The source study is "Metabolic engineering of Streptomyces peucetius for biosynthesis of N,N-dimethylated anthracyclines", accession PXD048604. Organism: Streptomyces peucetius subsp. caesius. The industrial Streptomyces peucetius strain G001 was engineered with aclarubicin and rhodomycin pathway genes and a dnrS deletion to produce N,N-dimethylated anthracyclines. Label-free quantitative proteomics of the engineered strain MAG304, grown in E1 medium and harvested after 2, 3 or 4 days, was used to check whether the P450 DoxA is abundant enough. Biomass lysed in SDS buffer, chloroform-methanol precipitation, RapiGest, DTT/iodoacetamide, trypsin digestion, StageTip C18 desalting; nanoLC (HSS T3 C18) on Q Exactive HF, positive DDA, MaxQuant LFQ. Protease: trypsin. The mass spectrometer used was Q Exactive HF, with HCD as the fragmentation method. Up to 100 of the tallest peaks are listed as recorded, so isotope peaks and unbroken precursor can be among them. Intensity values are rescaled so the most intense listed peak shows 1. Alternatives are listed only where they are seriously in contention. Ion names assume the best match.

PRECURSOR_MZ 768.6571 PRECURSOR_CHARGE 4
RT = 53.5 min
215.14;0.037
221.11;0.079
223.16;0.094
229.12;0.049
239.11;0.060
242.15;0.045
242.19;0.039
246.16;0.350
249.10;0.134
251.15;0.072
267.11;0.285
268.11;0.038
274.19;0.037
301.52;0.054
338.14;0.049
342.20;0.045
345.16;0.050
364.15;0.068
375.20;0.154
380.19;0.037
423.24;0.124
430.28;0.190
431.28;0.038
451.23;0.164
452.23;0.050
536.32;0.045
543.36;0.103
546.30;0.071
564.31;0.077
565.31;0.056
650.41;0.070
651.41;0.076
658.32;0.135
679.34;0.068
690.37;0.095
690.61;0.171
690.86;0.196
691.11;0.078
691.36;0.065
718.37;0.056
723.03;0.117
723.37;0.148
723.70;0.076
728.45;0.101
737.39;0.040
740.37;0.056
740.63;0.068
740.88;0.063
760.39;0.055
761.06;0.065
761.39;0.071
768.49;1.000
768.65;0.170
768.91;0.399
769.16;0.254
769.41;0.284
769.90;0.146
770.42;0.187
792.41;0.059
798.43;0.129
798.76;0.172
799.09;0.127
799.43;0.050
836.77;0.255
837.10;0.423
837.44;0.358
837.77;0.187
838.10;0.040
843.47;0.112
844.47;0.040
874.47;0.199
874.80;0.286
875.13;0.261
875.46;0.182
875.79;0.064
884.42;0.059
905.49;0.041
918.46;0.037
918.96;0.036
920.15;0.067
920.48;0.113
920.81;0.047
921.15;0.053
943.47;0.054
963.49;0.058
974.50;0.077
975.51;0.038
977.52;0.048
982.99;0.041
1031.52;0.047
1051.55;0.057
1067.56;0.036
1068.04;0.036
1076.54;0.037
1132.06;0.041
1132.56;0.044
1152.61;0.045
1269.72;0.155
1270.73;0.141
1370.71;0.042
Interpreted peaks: 246.16 y2, 338.14 AEH internal, 342.20 IDL internal, 375.20 y3, 380.19 EHI internal, 423.24 a4, 451.23 b4, 536.32 a5, 546.30 b9(2+), 564.31 b5, 565.31 b5+i, 658.32 y6, 679.34 b6, 690.37 y23(4+), 690.61 y23(4+)+i, 690.86 y23(4+)+2i, 691.11 y23(4+)+3i, 718.37 b12(2+), 723.03 y18(3+), 723.37 y18(3+)+i, 723.70 y18(3+)+2i, 768.65 prec(4+), 768.91 prec(4+)+i, 769.16 prec(4+)+2i, 769.41 prec(4+)+3i, 792.41 b7, 798.43 y20(3+), 798.76 y20(3+)+i, 799.09 y20(3+)+2i, 799.43 y20(3+)+3i, 836.77 y21(3+), 837.10 y21(3+)+i, 837.44 y21(3+)+2i, 837.77 y21(3+)+3i, 874.47 y22(3+), 884.42 y8, 918.46 y16-NH3(2+), 918.96 y16-NH3(2+)+i, 920.15 y23(3+), 920.48 y23(3+)+i, 920.81 y23(3+)+2i, 921.15 y23(3+)+3i, 1132.06 y19-NH3(2+), 1132.56 y19-NH3(2+)+i, 1370.71 y23-H2O(2+)
Putative peptide: LAEHIDLIWQTDELRVVRPEPADEAR (99%)
Mods: none | Formula: C135H215N39O43 | Calculated mass: 3070.5836 Da | Cleavages seen: 12 of 25 | Species: Streptomyces peucetius | Measured neutral mass: 3070.599 Da